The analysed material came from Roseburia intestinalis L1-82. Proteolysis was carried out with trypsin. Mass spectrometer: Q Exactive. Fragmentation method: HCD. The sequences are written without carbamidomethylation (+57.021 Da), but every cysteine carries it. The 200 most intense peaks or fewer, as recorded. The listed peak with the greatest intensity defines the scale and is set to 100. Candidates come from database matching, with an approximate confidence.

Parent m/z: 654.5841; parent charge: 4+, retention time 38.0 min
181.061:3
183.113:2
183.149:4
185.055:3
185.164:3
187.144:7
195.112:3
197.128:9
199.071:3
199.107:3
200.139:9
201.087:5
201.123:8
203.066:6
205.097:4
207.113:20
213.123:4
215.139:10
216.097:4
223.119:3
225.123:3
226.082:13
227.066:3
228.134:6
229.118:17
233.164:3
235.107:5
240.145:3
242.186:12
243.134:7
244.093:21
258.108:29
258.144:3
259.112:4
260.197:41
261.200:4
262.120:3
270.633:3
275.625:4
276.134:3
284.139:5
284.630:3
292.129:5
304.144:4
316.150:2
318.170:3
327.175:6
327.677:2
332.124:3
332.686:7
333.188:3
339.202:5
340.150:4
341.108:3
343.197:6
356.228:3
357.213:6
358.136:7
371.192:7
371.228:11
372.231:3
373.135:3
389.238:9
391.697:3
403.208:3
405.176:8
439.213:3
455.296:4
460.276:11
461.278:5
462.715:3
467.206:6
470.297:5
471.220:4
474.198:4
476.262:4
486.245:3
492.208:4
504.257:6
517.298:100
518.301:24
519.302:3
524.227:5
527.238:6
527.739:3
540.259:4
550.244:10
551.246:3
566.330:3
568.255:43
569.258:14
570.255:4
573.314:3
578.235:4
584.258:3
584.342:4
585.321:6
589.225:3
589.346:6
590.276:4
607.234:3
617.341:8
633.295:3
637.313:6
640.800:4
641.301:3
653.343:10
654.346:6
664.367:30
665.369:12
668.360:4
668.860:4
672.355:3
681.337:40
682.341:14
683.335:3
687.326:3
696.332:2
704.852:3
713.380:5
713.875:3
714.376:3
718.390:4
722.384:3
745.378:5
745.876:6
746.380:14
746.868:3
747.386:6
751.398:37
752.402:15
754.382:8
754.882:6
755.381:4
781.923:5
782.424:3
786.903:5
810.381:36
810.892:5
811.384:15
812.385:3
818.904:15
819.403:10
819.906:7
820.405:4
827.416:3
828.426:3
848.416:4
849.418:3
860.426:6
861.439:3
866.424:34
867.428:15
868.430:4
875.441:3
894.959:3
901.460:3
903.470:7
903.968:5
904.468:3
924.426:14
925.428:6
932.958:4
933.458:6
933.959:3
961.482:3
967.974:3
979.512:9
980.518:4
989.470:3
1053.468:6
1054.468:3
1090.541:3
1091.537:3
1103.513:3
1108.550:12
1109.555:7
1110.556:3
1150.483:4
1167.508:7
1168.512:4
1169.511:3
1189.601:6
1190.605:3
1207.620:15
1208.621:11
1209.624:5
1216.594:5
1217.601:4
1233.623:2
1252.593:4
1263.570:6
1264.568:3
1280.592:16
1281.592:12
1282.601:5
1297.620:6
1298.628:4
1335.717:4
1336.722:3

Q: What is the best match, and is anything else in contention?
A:
#1 M[+15.9949]RYTLENENLKVEIDSFGAEIK, probability 0.99

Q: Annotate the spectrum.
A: 260.20: y2 +IK | 389.24: y3 +E | 460.28: y4 +A | 517.30: y5 +G | 664.37: y6 +F | 332.69: y6++ | 751.40: y7 +S | 866.42: y8 +D | 979.51: y9 +I | 1108.55: y10 +E | 1207.62: y11 +V | 1335.72: y12 +K | 668.36: y12++ | 781.92: y14++ +NL | 903.47: y16++ +NE | 304.14: b2 +M[+15.9949]R | 467.21: b3 +Y | 568.26: b4 +T | 284.63: b4++ | 681.34: b5 +L | 810.38: b6 +E | 924.43: b7 +N | 462.72: b7++ | 1053.47: b8 +E | 527.24: b8++ | 1167.51: b9 +N | 584.26: b9++ | 1280.59: b10 +L | 640.80: b10++ | 704.85: b11++ +K | 754.38: b12++ +V | 818.90: b13++ +E | 875.44: b14++ +I | 932.96: b15++ +D | 242.19: y2-H2O | 371.23: y3-H2O | 848.42: y8-H2O | 1090.54: y10-H2O | 1189.60: y11-H2O | 894.96: y16-NH3++ | 240.15: b2-CH4SO | 403.21: b3-CH4SO | 504.26: b4-CH4SO | 550.24: b4-H2O | 275.63: b4-H2O++ | 617.34: b5-CH4SO | 746.38: b6-CH4SO | 860.43: b7-CH4SO | 989.47: b8-CH4SO | 1103.51: b9-CH4SO | 1150.48: b9-NH3 | 1216.59: b10-CH4SO | 1263.57: b10-NH3 | 696.33: b11-NH3++ | 745.38: b12-H2O++ | 745.88: b12-NH3++ | 439.21: a3 | 540.26: a4 | 653.34: a5 | 1252.59: a10 | 185.06: internal-DS-H2O | 187.14: internal-TL-CO | 197.13: internal-TL-H2O | 200.14: internal-NL-CO | 201.09: internal-AE | 201.12: internal-VE-CO | 203.07: internal-DS | 205.10: internal-FG | 207.11: internal-SF-CO | 215.14: internal-TL | 216.10: internal-EN-CO | 225.12: internal-LE-H2O | 226.08: internal-EN-H2O | 228.13: internal-NL | 229.12: internal-VE | 235.11: internal-SF | 243.13: internal-LE | 244.09: internal-EN | 258.11: internal-GAE | 276.13: internal-FGA | 292.13: internal-SFG | 316.15: internal-IDS | 339.20: internal-KVE-H2O | 356.23: internal-NLK | 357.21: internal-KVE | 358.14: internal-NEN | 371.19: internal-GAEI | 373.14: internal-ENE | 405.18: internal-FGAE | 455.30: internal-NLKV | 470.30: internal-LKVE | 471.22: internal-NENL | 259.11: internal-GAE 13C | 261.20: y2 13C | 333.19: y6++ 13C | 372.23: y3-H2O 13C | 461.28: y4 13C | 518.30: y5 13C | 519.30: y5 13C2 | 527.74: b8++ 13C | 551.25: b4-H2O 13C | 569.26: b4 13C | 641.30: b10++ 13C | 654.35: a5 13C | 665.37: y6 13C | 668.86: y12++ 13C | 682.34: b5 13C | 747.39: b6-CH4SO 13C | 752.40: y7 13C | 754.88: b12++ 13C | 755.38: b12++ 13C2 | 782.42: y14++ 13C | 811.38: b6 13C | 812.39: b6 13C2 | 819.40: b13++ 13C | 819.91: b13++ 13C2 | 820.41: b13++ 13C3 | 849.42: y8-H2O 13C | 867.43: y8 13C | 868.43: y8 13C2 | 903.97: y16++ 13C | 904.47: y16++ 13C2 | 925.43: b7 13C | 933.46: b15++ 13C | 933.96: b15++ 13C2 | 980.52: y9 13C | 1054.47: b8 13C | 1091.54: y10-H2O 13C | 1109.56: y10 13C | 1110.56: y10 13C2 | 1168.51: b9 13C | 1169.51: b9 13C2 | 1190.61: y11-H2O 13C | 1208.62: y11 13C | 1209.62: y11 13C2 | 1217.60: b10-CH4SO 13C | 1264.57: b10-NH3 13C | 1281.59: b10 13C | 1282.60: b10 13C2 | 1336.72: y12 13C

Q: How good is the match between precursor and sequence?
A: m/z calculated: 654.5810. Resulting error: +4.7 ppm.

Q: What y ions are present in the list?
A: y2, y3, y4, y5, y6, y7, y8, y9, y10, y11, y12, y14 and y16.